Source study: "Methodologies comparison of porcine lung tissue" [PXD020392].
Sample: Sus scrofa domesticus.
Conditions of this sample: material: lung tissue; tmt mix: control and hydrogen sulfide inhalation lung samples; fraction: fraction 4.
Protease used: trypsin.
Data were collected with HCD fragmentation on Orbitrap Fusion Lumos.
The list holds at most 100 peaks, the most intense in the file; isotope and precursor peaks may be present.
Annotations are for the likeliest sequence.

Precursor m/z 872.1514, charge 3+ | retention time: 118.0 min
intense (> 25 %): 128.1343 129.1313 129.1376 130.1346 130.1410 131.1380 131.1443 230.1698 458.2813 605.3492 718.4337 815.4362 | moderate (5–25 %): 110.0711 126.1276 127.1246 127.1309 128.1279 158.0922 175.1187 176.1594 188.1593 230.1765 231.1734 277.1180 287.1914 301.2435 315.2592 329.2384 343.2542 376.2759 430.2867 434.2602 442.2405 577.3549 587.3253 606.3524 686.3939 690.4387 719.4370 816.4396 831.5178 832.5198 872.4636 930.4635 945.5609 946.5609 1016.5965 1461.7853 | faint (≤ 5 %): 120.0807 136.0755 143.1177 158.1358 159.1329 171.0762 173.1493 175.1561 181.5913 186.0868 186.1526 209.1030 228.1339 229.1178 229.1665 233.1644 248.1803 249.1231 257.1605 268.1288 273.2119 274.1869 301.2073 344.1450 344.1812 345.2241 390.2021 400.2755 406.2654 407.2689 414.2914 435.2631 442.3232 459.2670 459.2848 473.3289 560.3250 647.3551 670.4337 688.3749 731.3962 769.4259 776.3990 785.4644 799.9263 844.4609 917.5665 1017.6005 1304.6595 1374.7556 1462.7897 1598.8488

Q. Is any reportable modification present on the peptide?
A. Yes, as follows: a TMT 6/10/11-plex tag on the N-terminus and a TMT 6/10/11-plex tag on K11.

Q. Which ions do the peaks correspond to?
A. y1 at 175.1187, y2 at 274.1869, y3 at 345.2241, y4 at 459.2670, y5 at 587.3253, y6 at 686.3939, y7 at 815.4362, y8 at 930.4635, y10 at 1374.7556, y11 at 1461.7853, y11(2+) at 731.3962, y12 at 1598.8488, y12(2+) at 799.9263, b1 at 329.2384, b2 at 458.2813, b3 at 605.3492, b4 at 718.4337, b5 at 831.5178, b6 at 945.5609, b7 at 1016.5965, y1-NH3 at 158.0922, y2-NH3 at 257.1605, y4-NH3 at 442.2405, a1 at 301.2435, a2 at 430.2867, a3 at 577.3549, a4 at 690.4387, a6 at 917.5665, internal-NA at 186.0868, internal-AH at 209.1030, internal-LN at 228.1339, internal-EV at 229.1178, internal-EF-CO at 249.1231, internal-EF at 277.1180, internal-DEV at 344.1450, internal-EFL at 390.2021, internal-SK[TMT6plex]D at 560.3250, internal-SSK[TMT6plex]D at 647.3551, Imm-H at 110.0711, Imm-F at 120.0807, cleaved tag at 230.1698, tag reporter at 126.1276, tag reporter at 127.1246, tag reporter at 127.1309, tag reporter at 128.1279, tag reporter at 128.1343, tag reporter at 129.1313, tag reporter at 129.1376, tag reporter at 130.1346, tag reporter at 130.1410, tag reporter at 131.1380, tag reporter at 131.1443, cleaved tag iso1 at 231.1734, b2 iso1 at 459.2848, b3 iso1 at 606.3524, b4 iso1 at 719.4370, y7 iso1 at 816.4396, b5 iso1 at 832.5198, b6 iso1 at 946.5609, b7 iso1 at 1017.6005, y11 iso1 at 1462.7897

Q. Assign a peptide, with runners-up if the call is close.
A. [TMT6plex]-VEFLLNAHSSK[TMT6plex]DEVQNAVR
Match probability: 99%
Could also be: none

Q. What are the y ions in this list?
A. y1, y2, y3, y4, y5, y6, y7, y8, y10, y11 and y12.

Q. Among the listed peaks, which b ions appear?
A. b1, b2, b3, b4, b5, b6 and b7.

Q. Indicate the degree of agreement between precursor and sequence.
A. By calculation the m/z is 872.1500, which means an error of +1.7 ppm.